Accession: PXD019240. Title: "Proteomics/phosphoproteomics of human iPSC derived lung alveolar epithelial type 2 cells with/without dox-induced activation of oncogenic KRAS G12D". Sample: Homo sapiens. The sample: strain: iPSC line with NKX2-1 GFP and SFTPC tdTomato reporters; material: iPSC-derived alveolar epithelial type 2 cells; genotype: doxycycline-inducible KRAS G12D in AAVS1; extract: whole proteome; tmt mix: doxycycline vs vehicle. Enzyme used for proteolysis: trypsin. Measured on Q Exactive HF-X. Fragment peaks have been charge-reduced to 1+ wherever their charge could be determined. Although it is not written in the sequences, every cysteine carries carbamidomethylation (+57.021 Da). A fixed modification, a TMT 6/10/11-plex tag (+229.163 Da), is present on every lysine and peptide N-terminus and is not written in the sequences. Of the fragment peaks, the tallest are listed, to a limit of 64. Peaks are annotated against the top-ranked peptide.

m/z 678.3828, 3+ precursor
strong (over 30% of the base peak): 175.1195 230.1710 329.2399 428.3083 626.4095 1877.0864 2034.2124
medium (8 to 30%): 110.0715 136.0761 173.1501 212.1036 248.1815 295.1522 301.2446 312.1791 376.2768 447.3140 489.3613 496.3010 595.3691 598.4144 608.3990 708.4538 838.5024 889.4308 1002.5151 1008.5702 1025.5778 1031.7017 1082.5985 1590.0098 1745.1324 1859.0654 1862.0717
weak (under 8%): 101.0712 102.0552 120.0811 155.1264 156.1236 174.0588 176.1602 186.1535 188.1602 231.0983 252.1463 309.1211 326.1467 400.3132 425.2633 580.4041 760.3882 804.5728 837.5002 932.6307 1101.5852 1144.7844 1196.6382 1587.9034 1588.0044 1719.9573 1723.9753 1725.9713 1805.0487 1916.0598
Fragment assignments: 102.0552 (imm. E), 110.0715 (imm. H), 175.1195 (y1), 230.1710 (intact tag), 295.1522 (y2-NH3), 301.2446 (a1), 312.1791 (y2), 326.1467 (internal PNN), 329.2399 (b1), 400.3132 (a2), 425.2633 (y3), 428.3083 (b2), 496.3010 (y4), 595.3691 (y5), 598.4144 (a4), 608.3990 (b4-H2O), 626.4095 (b4), 708.4538 (y6), 837.5002 (b6), 1008.5702 (b8), 1025.5778 (y9), 1082.5985 (y10)
Candidate: VVPTPNNGSTELVALHR
Estimated confidence: very strong
Alternatives: none found
Mods: only the fixed ones
Elemental formula: C86[13C]4H150N25[15N]O27
Error: -0.1 ppm
Explained intensity: 49%
Bond coverage: 12 of 16
From protein: Endoplasmic reticulum transmembrane helix translocase (ATP13A1, Q9HD20)
Position in protein: 144-160
Observed mass: 2032.127 Da
Stretches of unproven order: P3-T4, P5-N6, S9-E11